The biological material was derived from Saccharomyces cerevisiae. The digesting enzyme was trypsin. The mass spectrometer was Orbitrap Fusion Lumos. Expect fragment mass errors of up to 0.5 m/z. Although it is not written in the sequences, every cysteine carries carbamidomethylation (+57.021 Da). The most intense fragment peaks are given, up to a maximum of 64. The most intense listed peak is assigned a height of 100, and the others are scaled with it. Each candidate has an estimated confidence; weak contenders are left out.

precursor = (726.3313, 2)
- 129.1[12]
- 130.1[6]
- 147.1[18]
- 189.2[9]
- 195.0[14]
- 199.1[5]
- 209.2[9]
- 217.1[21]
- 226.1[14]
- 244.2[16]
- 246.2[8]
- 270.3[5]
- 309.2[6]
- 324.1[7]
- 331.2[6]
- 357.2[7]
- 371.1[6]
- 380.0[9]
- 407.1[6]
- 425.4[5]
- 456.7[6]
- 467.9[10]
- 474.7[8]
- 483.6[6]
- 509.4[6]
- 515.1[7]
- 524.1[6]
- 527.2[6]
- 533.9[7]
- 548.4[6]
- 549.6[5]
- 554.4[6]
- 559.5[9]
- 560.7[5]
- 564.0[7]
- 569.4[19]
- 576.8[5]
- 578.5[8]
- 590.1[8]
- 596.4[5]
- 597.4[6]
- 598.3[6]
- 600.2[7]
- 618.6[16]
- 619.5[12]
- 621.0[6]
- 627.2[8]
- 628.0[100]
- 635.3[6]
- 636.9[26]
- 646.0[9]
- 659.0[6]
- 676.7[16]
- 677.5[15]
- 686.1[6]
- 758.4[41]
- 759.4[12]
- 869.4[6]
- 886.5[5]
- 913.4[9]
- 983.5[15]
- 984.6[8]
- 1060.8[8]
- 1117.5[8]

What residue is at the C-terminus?
Lysine (K)

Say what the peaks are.
mz,ion
129.1,y(1)-H2O
147.1,y(1)
189.2,a(2)
199.1,b(2)-H2O
217.1,b(2)
226.1,y(2)-H2O
244.2,y(2)
270.3,b(3)-H2O
331.2,y(3)
371.1,b(4)-H3PO4
380.0,y(8)^2
533.9,y(11)-H3PO4^2
569.4,y(12)-H3PO4^2
596.4,b(6)-H3PO4
618.6,y(12)^2
758.4,y(8)
759.4,y(8)+i
869.4,y(9)-NH3
886.5,y(9)
983.5,y(10)
984.6,y(10)+i

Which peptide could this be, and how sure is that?
SEAT[Phospho]PQPATSASPK - 0.99